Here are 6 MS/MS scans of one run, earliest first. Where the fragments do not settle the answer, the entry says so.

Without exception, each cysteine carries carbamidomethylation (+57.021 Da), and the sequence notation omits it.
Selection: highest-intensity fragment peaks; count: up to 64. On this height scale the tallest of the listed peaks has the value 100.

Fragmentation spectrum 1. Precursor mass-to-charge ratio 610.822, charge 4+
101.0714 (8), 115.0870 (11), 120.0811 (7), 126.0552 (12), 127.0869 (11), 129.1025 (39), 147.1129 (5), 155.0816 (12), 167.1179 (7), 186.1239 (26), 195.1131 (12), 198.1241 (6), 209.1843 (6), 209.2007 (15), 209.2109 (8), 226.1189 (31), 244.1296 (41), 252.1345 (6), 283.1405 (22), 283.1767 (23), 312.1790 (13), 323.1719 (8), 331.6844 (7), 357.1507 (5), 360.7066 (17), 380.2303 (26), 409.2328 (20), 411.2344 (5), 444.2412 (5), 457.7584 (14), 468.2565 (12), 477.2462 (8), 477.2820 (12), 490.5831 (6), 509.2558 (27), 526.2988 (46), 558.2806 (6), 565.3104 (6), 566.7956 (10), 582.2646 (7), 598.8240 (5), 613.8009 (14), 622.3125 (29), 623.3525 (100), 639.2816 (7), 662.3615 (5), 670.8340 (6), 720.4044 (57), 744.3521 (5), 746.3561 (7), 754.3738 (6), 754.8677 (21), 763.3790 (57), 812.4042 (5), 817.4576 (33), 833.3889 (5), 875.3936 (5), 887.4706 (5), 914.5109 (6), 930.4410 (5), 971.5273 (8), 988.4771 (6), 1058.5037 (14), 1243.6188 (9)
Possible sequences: {"GQPKNGGQPPPGQPKGPPPPPGQPK as its M+1 isotope": 0.65, "GQPKN[Deamidated]GGQPPPGQPKGPPPPPGQPK": 0.15, "GQPKNGGQPPPGQ[Deamidated]PKGPPPPPGQPK": 0.05, "anything else": 0.15}
Peak assignments for the first candidate:
101.0714 8 imm(Q)
115.0870 11 ?
120.0811 7 ?
126.0552 12 ?
127.0869 11 PG-CO internal
129.1025 39 y1-H2O
147.1129 5 y1
155.0816 12 PG internal
167.1179 7 PP-CO internal
186.1239 26 KG internal
195.1131 12 PP internal
198.1241 6 QP-CO internal
209.1843 6 ?
209.2007 15 ?
209.2109 8 ?
226.1189 31 QP internal
244.1296 41 ?
252.1345 6 PPG internal
283.1405 22 b3
283.1767 23 PKG internal
312.1790 13 y6++
323.1719 8 QPP internal
331.6844 7 ?
357.1507 5 NGGQ internal
360.7066 17 y7++
380.2303 26 PKGP internal
409.2328 20 y8++
411.2344 5 b4
444.2412 5 ?
457.7584 14 y9++
468.2565 12 QPKN internal
477.2462 8 PPPGQ internal
477.2820 12 PKGPP internal
490.5831 6 ?
509.2558 27 ?
526.2988 46 y5
558.2806 6 b12++
565.3104 6 PGQPKG internal
566.7956 10 ?
582.2646 7 ?
598.8240 5 ?
613.8009 14 b13-NH3++
622.3125 29 b13++
623.3525 100 y6
639.2816 7 ?
662.3615 5 ?
670.8340 6 b14++
720.4044 57 y7
744.3521 5 ?
746.3561 7 ?
754.3738 6 ?
754.8677 21 ?
763.3790 57 ?
812.4042 5 ?
817.4576 33 y8
833.3889 5 ?
875.3936 5 ?
887.4706 5 ?
914.5109 6 y9
930.4410 5 ?
971.5273 8 y10
988.4771 6 ?
1058.5037 14 ?
1243.6188 9 b13

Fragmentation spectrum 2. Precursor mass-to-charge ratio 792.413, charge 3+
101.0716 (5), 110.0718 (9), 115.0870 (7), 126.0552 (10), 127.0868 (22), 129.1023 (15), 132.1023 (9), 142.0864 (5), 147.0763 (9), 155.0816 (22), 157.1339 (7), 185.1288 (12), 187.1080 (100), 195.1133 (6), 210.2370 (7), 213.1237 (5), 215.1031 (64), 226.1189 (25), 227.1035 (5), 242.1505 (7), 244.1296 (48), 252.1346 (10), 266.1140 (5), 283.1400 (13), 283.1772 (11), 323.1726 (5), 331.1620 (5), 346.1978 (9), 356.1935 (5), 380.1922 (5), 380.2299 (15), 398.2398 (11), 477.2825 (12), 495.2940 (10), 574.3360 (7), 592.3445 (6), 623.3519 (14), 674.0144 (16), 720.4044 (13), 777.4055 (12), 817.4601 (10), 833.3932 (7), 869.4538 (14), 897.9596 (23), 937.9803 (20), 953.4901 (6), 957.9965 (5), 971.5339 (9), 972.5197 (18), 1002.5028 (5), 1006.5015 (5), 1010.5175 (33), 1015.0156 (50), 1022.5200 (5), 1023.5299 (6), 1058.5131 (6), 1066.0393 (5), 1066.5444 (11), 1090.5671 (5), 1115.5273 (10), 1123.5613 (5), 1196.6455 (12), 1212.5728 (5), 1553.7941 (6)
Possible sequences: {"IAGNPQGPSPQGGNKPQ[Deamidated]GPPPPPGK": 0.40, "IAGNPQGPSPQGGN[Deamidated]KPQGPPPPPGK": 0.30, "IAGNPQGPSPQ[Deamidated]GGNKPQGPPPPPGK": 0.20}
Peak assignments for the first candidate:
101.0716 5 imm(Q)
110.0718 9 ?
115.0870 7 ?
126.0552 10 ?
127.0868 22 ?
129.1023 15 y1-H2O
132.1023 9 ?
142.0864 5 ?
147.0763 9 ?
155.0816 22 ?
157.1339 7 a2
185.1288 12 b2
187.1080 100 y2-NH3
195.1133 6 ?
210.2370 7 ?
213.1237 5 ?
215.1031 64 ?
226.1189 25 ?
227.1035 5 ?
242.1505 7 b3
244.1296 48 ?
252.1346 10 GPP internal
266.1140 5 ?
283.1400 13 PQG internal
283.1772 11 y3-H2O
323.1726 5 ?
331.1620 5 ?
346.1978 9 ?
356.1935 5 b4
380.1922 5 PQGP internal
380.2299 15 y4-H2O
398.2398 11 y4
477.2825 12 ?
495.2940 10 y5
574.3360 7 ?
592.3445 6 y6
623.3519 14 ?
674.0144 16 ?
720.4044 13 ?
777.4055 12 y16++
817.4601 10 ?
833.3932 7 ?
869.4538 14 y18++
897.9596 23 y19++
937.9803 20 ?
953.4901 6 y20-NH3++
957.9965 5 ?
971.5339 9 ?
972.5197 18 y10
1002.5028 5 ?
1006.5015 5 ?
1010.5175 33 y21++
1015.0156 50 ?
1022.5200 5 ?
1023.5299 6 ?
1058.5131 6 ?
1066.0393 5 ?
1066.5444 11 ?
1090.5671 5 ?
1115.5273 10 ?
1123.5613 5 ?
1196.6455 12 ?
1212.5728 5 ?
1553.7941 6 y16

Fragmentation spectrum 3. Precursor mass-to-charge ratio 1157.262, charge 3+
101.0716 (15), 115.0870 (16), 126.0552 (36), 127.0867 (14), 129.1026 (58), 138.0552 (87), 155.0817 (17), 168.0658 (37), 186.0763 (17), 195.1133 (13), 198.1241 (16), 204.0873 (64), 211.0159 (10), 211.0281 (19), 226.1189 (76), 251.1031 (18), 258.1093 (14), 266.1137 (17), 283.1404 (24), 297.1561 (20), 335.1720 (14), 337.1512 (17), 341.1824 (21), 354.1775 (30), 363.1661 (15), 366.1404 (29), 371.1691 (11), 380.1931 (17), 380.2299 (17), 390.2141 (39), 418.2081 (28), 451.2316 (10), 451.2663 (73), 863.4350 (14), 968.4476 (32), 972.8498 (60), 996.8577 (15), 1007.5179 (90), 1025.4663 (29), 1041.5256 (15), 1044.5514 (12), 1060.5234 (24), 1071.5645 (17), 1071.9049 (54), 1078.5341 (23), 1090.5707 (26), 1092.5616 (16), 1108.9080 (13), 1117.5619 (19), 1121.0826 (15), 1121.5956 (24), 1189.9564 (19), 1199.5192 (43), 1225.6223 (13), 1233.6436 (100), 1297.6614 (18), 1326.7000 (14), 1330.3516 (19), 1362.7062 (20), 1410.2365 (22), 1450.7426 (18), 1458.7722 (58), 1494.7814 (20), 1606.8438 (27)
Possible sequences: {"Q[Deamidated]QPQAPPAGKPQGPPPPPQGGRPPRPAQGQQPPQ": 0.35, "QQ[Deamidated]PQAPPAGKPQGPPPPPQGGRPPRPAQGQQPPQ": 0.20, "anything else": 0.45}
Peak assignments for the first candidate:
101.0716 15 imm(Q)
115.0870 16 ?
126.0552 36 ?
127.0867 14 ?
129.1026 58 ?
138.0552 87 ?
155.0817 17 ?
168.0658 37 ?
186.0763 17 ?
195.1133 13 ?
198.1241 16 ?
204.0873 64 ?
211.0159 10 ?
211.0281 19 ?
226.1189 76 y2-H2O
251.1031 18 ?
258.1093 14 b2
266.1137 17 ?
283.1404 24 PQG internal
297.1561 20 PQA internal
335.1720 14 ?
337.1512 17 b3-H2O
341.1824 21 y3
354.1775 30 QPQ internal
363.1661 15 ?
366.1404 29 ?
371.1691 11 ?
380.1931 17 PQGP internal
380.2299 17 ?
390.2141 39 ?
418.2081 28 ?
451.2316 10 y4-H2O
451.2663 73 PPAGK internal
863.4350 14 ?
968.4476 32 ?
972.8498 60 ?
996.8577 15 ?
1007.5179 90 b21++
1025.4663 29 ?
1041.5256 15 ?
1044.5514 12 ?
1060.5234 24 ?
1071.5645 17 y32+++
1071.9049 54 y32+++ isotope
1078.5341 23 ?
1090.5707 26 ?
1092.5616 16 y21++
1108.9080 13 ?
1117.5619 19 ?
1121.0826 15 y22++
1121.5956 24 ?
1189.9564 19 ?
1199.5192 43 ?
1225.6223 13 ?
1233.6436 100 y24++
1297.6614 18 ?
1326.7000 14 ?
1330.3516 19 ?
1362.7062 20 ?
1410.2365 22 y28++
1450.7426 18 ?
1458.7722 58 y29++
1494.7814 20 ?
1606.8438 27 y32++

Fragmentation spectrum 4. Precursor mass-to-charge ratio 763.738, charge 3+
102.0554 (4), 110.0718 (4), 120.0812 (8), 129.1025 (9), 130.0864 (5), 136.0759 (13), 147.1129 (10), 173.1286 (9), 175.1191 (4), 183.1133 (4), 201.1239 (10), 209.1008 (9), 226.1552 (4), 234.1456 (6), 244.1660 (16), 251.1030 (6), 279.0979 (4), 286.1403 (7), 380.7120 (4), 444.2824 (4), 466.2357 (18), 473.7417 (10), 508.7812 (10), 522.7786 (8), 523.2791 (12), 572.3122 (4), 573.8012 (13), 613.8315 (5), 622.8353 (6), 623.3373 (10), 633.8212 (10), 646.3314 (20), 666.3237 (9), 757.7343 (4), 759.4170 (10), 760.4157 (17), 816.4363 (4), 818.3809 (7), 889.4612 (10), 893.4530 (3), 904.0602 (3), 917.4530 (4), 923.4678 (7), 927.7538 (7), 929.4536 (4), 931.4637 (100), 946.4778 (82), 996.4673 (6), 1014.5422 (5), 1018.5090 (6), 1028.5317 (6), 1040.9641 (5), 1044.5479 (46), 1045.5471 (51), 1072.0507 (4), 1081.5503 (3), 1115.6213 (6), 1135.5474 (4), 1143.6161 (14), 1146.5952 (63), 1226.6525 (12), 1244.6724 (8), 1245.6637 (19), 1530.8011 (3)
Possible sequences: {"FRDVQIGDIVTVGECRPLSK": 0.99}
Theoretical neutral mass: 2288.1947 Da
Peak assignments:
102.0554 4 imm(E)
110.0718 4 ?
120.0812 8 imm(F)
129.1025 9 y1-H2O
130.0864 5 y1-NH3
136.0759 13 ?
147.1129 10 y1
173.1286 9 VT-CO internal
175.1191 4 ?
183.1133 4 VT-H2O internal
201.1239 10 VT internal
209.1008 9 ?
226.1552 4 ?
234.1456 6 y2
244.1660 16 ?
251.1030 6 ?
279.0979 4 ?
286.1403 7 IGD internal
380.7120 4 y6++
444.2824 4 y4
466.2357 18 b8++
473.7417 10 y8++
508.7812 10 ?
522.7786 8 b9++
523.2791 12 y9++
572.3122 4 b10++
573.8012 13 y10++
613.8315 5 b11-H2O++
622.8353 6 b11++
623.3373 10 y11++
633.8212 10 ?
646.3314 20 b5
666.3237 9 ?
757.7343 4 parent-H2O+++
759.4170 10 b6
760.4157 17 y6
816.4363 4 b7
818.3809 7 ?
889.4612 10 y7
893.4530 3 ?
904.0602 3 ?
917.4530 4 ?
923.4678 7 b16++
927.7538 7 ?
929.4536 4 y8-NH3
931.4637 100 b8
946.4778 82 y8
996.4673 6 ?
1014.5422 5 ?
1018.5090 6 ?
1028.5317 6 b18++
1040.9641 5 ?
1044.5479 46 b9
1045.5471 51 y9
1072.0507 4 b19++
1081.5503 3 ?
1115.6213 6 a10
1135.5474 4 ?
1143.6161 14 b10
1146.5952 63 y10
1226.6525 12 b11-H2O
1244.6724 8 b11
1245.6637 19 y11
1530.8011 3 y14

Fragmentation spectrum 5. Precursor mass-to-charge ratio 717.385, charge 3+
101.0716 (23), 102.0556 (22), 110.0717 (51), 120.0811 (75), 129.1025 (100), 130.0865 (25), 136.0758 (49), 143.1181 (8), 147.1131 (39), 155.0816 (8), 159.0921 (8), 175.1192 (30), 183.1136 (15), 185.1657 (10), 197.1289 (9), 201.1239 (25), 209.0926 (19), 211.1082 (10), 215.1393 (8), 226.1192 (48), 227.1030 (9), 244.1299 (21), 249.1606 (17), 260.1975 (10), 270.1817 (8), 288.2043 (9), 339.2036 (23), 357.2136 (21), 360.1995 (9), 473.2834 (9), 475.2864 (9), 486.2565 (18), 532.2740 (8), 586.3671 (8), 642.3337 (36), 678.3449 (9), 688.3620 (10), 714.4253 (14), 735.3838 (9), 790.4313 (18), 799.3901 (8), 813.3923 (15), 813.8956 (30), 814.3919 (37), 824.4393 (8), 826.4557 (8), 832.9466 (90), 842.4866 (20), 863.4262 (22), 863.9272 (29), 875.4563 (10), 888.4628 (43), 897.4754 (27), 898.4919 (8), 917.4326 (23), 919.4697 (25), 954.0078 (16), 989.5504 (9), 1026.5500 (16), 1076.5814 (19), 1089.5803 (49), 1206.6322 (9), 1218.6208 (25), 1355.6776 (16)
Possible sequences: {"DKLEPVLHEGLETVDNTLK": 0.99}
Theoretical neutral mass: 2149.1267 Da
Peak assignments:
101.0716 23 ?
102.0556 22 imm(E)
110.0717 51 imm(H)
120.0811 75 ?
129.1025 100 y1-H2O
130.0865 25 y1-NH3
136.0758 49 ?
143.1181 8 ?
147.1131 39 y1
155.0816 8 ?
159.0921 8 ?
175.1192 30 ?
183.1136 15 TV-H2O internal
185.1657 10 ?
197.1289 9 PV internal
201.1239 25 TV internal
209.0926 19 ?
211.1082 10 ?
215.1393 8 TL internal
226.1192 48 b2-H2O
227.1030 9 b2-NH3
244.1299 21 b2
249.1606 17 ?
260.1975 10 y2
270.1817 8 ?
288.2043 9 ?
339.2036 23 b3-H2O
357.2136 21 b3
360.1995 9 ?
473.2834 9 ?
475.2864 9 y4
486.2565 18 b4
532.2740 8 ?
586.3671 8 ?
642.3337 36 ?
678.3449 9 y12++
688.3620 10 ?
714.4253 14 ?
735.3838 9 ?
790.4313 18 y7
799.3901 8 ?
813.3923 15 ?
813.8956 30 ?
814.3919 37 ?
824.4393 8 y15-NH3++
826.4557 8 ?
832.9466 90 y15++
842.4866 20 ?
863.4262 22 ?
863.9272 29 ?
875.4563 10 ?
888.4628 43 y16-H2O++
897.4754 27 y16++
898.4919 8 ?
917.4326 23 ?
919.4697 25 y8
954.0078 16 y17++
989.5504 9 ?
1026.5500 16 ?
1076.5814 19 ?
1089.5803 49 y10
1206.6322 9 ?
1218.6208 25 y11
1355.6776 16 y12

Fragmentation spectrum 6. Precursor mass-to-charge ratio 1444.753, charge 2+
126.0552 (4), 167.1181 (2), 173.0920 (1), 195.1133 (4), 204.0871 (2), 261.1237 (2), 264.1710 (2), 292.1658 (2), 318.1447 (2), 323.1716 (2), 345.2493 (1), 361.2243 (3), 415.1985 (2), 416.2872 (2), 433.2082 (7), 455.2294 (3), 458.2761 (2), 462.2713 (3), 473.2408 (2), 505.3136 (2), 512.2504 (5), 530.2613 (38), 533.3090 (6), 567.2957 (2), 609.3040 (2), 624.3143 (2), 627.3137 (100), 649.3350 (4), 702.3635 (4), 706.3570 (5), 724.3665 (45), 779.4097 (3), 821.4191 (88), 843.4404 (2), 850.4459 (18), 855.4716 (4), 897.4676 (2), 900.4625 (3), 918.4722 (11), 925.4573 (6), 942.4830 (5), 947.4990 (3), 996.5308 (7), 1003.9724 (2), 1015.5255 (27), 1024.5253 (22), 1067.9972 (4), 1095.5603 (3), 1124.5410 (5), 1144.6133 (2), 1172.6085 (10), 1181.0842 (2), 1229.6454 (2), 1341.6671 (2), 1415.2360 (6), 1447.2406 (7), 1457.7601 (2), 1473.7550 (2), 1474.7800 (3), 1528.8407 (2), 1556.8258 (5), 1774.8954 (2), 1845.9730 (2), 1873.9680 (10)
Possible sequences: {"GPYPPGPLAPPQPFGPGFVPPPPPPPYGP": 0.99}
Theoretical neutral mass: 2887.4738 Da
Peak assignments:
126.0552 4 ?
167.1181 2 PP-CO internal
173.0920 1 y2
195.1133 4 PP internal
204.0871 2 ?
261.1237 2 PY internal
264.1710 2 ?
292.1658 2 PPP internal
318.1447 2 b3
323.1716 2 PPQ internal
345.2493 1 ?
361.2243 3 ?
415.1985 2 b4
416.2872 2 ?
433.2082 7 y4
455.2294 3 PYPP internal
458.2761 2 ?
462.2713 3 PPGPL internal
473.2408 2 ?
505.3136 2 ?
512.2504 5 b5
530.2613 38 y5
533.3090 6 PPGPLA internal
567.2957 2 PPQPF internal
609.3040 2 PYPPGP internal
624.3143 2 PPQPFG internal
627.3137 100 y6
649.3350 4 PPPPPY internal
702.3635 4 ?
706.3570 5 ?
724.3665 45 y7
779.4097 3 b8
821.4191 88 y8
843.4404 2 ?
850.4459 18 b9
855.4716 4 ?
897.4676 2 ?
900.4625 3 ?
918.4722 11 y9
925.4573 6 ?
942.4830 5 ?
947.4990 3 b10
996.5308 7 ?
1003.9724 2 ?
1015.5255 27 y10
1024.5253 22 ?
1067.9972 4 ?
1095.5603 3 ?
1124.5410 5 ?
1144.6133 2 a12
1172.6085 10 b12
1181.0842 2 ?
1229.6454 2 ?
1341.6671 2 ?
1415.2360 6 ?
1447.2406 7 ?
1457.7601 2 ?
1473.7550 2 b15
1474.7800 3 ?
1528.8407 2 ?
1556.8258 5 ?
1774.8954 2 b18
1845.9730 2 a19
1873.9680 10 b19

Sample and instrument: The sample analysed here came from Homo sapiens. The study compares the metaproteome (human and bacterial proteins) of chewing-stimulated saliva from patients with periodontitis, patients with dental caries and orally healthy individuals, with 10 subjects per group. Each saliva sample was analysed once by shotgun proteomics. Conditions of this sample: material: stimulated saliva; extract: LysC and trypsin digest; method: nano-LC C18 reversed phase, Q Exactive HF, top12 DDA HCD. For these spectra the fragmentation method was HCD.